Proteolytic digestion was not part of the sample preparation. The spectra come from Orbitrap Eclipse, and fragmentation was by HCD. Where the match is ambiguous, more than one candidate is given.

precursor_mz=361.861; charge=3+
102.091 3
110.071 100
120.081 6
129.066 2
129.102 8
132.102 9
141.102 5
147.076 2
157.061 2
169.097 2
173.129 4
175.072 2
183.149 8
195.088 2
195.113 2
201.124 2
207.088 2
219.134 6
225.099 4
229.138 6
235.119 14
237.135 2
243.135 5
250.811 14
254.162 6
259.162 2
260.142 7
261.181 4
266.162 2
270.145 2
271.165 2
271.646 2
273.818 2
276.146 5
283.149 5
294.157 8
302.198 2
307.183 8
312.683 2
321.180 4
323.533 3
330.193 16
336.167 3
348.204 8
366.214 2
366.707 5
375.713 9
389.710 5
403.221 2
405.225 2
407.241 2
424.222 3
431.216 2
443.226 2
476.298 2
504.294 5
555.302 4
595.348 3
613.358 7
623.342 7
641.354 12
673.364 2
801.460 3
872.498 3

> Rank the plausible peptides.
HPLHGVHSSL
Certainty: 0.99

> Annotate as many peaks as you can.
- 132.102: y1
- 219.134: y2
- 443.226: y4
- 235.119: b2
- 348.204: b3
- 243.135: b4++
- 271.646: b5++
- 641.354: b6
- 321.180: b6++
- 389.710: b7++
- 201.124: y2-H2O
- 330.193: b3-H2O
- 623.342: b6-H2O
- 424.222: b8-H2O++
- 613.358: a6
- 147.076: int SS-CO
- 157.061: int SS-H2O
- 175.072: int SS
- 195.088: int HG
- 207.088: int HS-H2O
- 225.099: int HS
- 237.135: int VH
- 294.157: int HGV
- 405.225: int PLHG
- 407.241: int LHGV
- 431.216: int HGVH
- 504.294: int PLHGV
- 110.071: Imm-H

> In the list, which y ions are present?
y1, y2 and y4.

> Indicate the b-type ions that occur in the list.
b2, b3, b4, b5, b6 and b7.

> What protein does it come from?
Zinc finger protein 503 (ZNF503, Q96F45), residues 473 to 482.

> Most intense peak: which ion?
The ion Imm-H gives the peak at m/z 110.071; it corresponds to the immonium ion of histidine.